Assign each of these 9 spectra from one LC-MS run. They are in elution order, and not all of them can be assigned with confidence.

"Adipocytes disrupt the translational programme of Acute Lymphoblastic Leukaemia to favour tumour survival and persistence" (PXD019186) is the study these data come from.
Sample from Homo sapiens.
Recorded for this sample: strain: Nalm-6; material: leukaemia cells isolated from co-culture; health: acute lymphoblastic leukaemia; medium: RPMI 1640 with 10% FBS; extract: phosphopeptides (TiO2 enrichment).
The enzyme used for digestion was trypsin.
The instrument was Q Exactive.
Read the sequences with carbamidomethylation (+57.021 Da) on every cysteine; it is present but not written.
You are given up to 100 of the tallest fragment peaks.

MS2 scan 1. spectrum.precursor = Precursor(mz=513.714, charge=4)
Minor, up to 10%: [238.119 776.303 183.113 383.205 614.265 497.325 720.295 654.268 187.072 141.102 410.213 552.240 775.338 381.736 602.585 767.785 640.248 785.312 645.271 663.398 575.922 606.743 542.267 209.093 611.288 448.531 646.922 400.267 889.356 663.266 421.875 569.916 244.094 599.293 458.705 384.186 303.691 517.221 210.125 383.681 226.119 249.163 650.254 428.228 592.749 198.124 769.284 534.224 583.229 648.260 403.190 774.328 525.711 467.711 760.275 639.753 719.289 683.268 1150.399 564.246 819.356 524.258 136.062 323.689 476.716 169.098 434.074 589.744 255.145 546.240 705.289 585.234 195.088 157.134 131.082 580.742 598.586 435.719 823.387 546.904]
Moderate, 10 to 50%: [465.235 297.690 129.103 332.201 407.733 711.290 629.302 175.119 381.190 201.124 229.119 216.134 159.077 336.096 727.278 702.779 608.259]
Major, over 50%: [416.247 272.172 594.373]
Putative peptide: IDASKNEEDEGHSNSS[Phospho]PR, fairly high; or IDASKNEEDEGHSNS[Phospho]SPR, very low
The peaks do not settle the modification site.
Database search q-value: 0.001 | From protein: Heterogeneous nuclear ribonucleoprotein D0 (HNRNPD, Q14103) | Protein's organism: Homo sapiens | Measured neutral mass: 2050.827 Da
Peak annotations, taking the likeliest candidate:
175.119: y1
201.124: a2
229.119: b2
255.145: y2-NH3
272.172: y2
383.681: y7-H3PO4^2
428.228: y4-H3PO4
476.716: y9-H3PO4^2
542.267: y5-H3PO4
629.302: y6-H3PO4
640.248: y5
646.922: y17^3
720.295: y13-H3PO4^2
727.278: y6
760.275: y13-H2O^2
769.284: y13^2
823.387: y8-H3PO4

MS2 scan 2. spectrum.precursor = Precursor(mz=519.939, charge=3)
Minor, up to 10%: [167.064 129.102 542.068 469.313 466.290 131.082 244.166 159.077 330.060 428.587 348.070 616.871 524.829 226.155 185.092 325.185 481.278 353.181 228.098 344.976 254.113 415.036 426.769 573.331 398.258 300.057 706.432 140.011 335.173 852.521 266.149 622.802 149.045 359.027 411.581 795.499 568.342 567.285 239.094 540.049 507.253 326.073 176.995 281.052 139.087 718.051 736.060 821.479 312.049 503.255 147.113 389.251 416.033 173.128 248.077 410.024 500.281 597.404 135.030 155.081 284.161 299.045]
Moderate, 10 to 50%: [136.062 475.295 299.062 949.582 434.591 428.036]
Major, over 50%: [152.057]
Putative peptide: SAS[Phospho]PSVPGPTKPKPK, fairly high
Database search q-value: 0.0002 | From protein: Histone-lysine N-methyltransferase 2A (KMT2A, Q03164) | Protein's organism: Homo sapiens | Measured neutral mass: 1556.795 Da
Peak annotations:
129.102: y1-H2O
131.082: a2
147.113: y1
159.077: b2
226.155: y2-H2O
228.098: b3-H3PO4
244.166: y2
266.149: int. PSV-H2O
284.161: int. PSV
326.073: b3
353.181: int. PGPT
389.251: y7-H2O^2
398.258: y7^2
411.581: y12^3
426.769: y8^2
466.290: y9-H2O^2
469.313: y4
475.295: y9^2
481.278: int. PGPTK
524.829: y10^2
568.342: y11^2
597.404: y5
616.871: y12^2
852.521: y8
949.582: y9

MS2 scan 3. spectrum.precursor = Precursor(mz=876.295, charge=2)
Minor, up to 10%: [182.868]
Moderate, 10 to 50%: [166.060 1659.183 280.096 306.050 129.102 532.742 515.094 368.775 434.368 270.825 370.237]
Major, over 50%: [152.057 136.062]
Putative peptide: ESLKEEDES[Phospho]DDDNM[Oxidation], very low; or ES[Phospho]LKEEDESDDDNM[Oxidation], very low
The peaks do not settle the modification site.
Measured neutral mass: 1750.575 Da
Peak annotations, taking the likeliest candidate:
280.096: y2

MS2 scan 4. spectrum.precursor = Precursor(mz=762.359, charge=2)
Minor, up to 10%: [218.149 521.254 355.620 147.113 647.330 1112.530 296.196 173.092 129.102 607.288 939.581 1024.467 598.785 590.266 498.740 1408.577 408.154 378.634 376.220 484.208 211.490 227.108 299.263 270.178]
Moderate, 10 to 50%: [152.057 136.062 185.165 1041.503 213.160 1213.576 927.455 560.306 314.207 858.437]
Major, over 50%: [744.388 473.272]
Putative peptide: VLTANS[Phospho]NPSSPSAAK, high
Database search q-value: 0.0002 | From protein: MRG/MORF4L-binding protein (MRGBP, Q9NV56) | Protein's organism: Homo sapiens | Measured neutral mass: 1522.703 Da
Peak annotations:
129.102: y1-H2O
147.113: y1
173.092: int. TA
185.165: a2
213.160: b2
218.149: y2
296.196: b3-H2O
314.207: b3
376.220: y4
473.272: y5
521.254: y11-H3PO4^2
560.306: y6
607.288: y13-H3PO4^2
647.330: y7
744.388: y8
858.437: y9
927.455: y10-H3PO4
1041.503: y11-H3PO4
1112.530: y12-H3PO4
1213.576: y13-H3PO4

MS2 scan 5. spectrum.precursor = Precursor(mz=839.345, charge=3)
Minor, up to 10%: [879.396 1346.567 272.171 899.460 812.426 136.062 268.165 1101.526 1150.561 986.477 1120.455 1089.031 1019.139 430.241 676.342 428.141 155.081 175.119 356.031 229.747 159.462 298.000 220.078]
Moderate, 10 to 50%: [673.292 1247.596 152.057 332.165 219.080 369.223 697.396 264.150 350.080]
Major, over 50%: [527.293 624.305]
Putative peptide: KSNCLGTDEDS[Phospho]QDSSDGIPSAPR, medium
Measured neutral mass: 2515.013 Da
Peak annotations:
175.119: y1
264.150: y5^2
268.165: int. GIP
272.171: y2
430.241: y4
527.293: y5
697.396: y7
812.426: y8
899.460: y9
1101.526: y11
1120.455: b10

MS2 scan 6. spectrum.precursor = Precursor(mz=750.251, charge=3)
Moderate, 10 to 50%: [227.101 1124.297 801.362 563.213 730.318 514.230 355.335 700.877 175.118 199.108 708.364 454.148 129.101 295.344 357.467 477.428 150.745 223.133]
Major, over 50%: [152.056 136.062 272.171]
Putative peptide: HSCS[Phospho]PMGDGDPEAMEES[Phospho]PR, medium; or HS[Phospho]CSPMGDGDPEAMEES[Phospho]PR, very low
The peaks do not settle the modification site.
From protein: Ubiquitin carboxyl-terminal hydrolase 36 (USP36, Q9P275) | Protein's organism: Homo sapiens | Measured neutral mass: 2247.731 Da
Peak annotations, taking the likeliest candidate:
175.118: y1
272.171: y2
454.148: b4-H3PO4
514.230: y9-H3PO4^2
563.213: y9^2
730.318: y6-H3PO4
801.362: y7-H3PO4
1124.297: b10

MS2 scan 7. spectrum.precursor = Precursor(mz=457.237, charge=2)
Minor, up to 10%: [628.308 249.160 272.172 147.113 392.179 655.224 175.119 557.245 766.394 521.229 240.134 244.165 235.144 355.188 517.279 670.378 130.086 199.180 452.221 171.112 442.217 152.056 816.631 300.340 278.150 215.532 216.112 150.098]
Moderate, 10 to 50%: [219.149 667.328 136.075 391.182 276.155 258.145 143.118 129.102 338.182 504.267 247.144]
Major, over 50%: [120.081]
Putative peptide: FVYLDEK, high
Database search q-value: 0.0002 | From protein: T-cell leukemia/lymphoma protein 1A (TCL1A, P56279) | Protein's organism: Homo sapiens | Measured neutral mass: 912.459 Da
Peak annotations:
120.081: Imm-F
129.102: y1-H2O
130.086: y1-NH3
136.075: Imm-Y
147.113: y1
219.149: a2
247.144: b2
258.145: y2-H2O
276.155: y2
391.182: y3
392.179: int. YLD
504.267: y4
667.328: y5
766.394: y6

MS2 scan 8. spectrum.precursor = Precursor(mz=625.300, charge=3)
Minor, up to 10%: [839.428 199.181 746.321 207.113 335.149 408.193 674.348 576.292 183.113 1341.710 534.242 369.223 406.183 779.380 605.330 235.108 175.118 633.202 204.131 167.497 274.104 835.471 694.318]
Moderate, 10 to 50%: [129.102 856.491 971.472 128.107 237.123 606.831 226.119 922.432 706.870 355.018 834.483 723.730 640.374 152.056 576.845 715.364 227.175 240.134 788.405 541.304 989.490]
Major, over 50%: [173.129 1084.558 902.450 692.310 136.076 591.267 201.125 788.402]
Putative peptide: VTYAEKLS[Phospho]PLTGQACR, high
From protein: A-kinase anchor protein 11 (AKAP11, Q9UKA4) | Protein's organism: Homo sapiens | Measured neutral mass: 1872.878 Da
Peak annotations:
136.076: Imm-Y
173.129: a2
175.118: y1
183.113: b2-H2O
201.125: b2
207.113: int. YA-CO
235.108: int. YA
335.149: y2
406.183: y3
534.242: y4
591.267: y5
606.831: y11-H3PO4^2
674.348: b6-H2O
692.310: y6
706.870: y13-H3PO4^2
788.402: y14-H3PO4^2
788.405: b7-NH3
902.450: y8
971.472: y9-H3PO4
1084.558: y10-H3PO4
1341.710: y12-H3PO4

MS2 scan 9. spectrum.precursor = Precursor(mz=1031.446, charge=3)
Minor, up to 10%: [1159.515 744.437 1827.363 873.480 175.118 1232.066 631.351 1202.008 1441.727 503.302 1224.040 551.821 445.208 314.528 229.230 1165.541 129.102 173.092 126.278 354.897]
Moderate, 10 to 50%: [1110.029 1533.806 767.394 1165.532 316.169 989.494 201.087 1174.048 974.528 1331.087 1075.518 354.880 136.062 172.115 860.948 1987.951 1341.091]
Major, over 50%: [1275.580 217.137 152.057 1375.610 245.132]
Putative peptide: MLAESDES[Phospho]GDEESVSQTDKTELQNTLR, high
From protein: Oxysterol-binding protein 1 (OSBP, P22059) | Protein's organism: Homo sapiens | Measured neutral mass: 3091.316 Da
Peak annotations:
173.092: int. AE-CO
175.118: y1
201.087: int. AE
217.137: a2
245.132: b2
316.169: b3
445.208: b4
503.302: y4
551.821: y9^2
631.351: y5
744.437: y6
767.394: y13^2
873.480: y7
974.528: y8
989.494: y17^2
1075.518: y19^2
1110.029: y20-H3PO4^2
1232.066: y22-H3PO4^2
1275.580: y23-H3PO4^2
1375.610: y25-H3PO4^2
1533.806: y13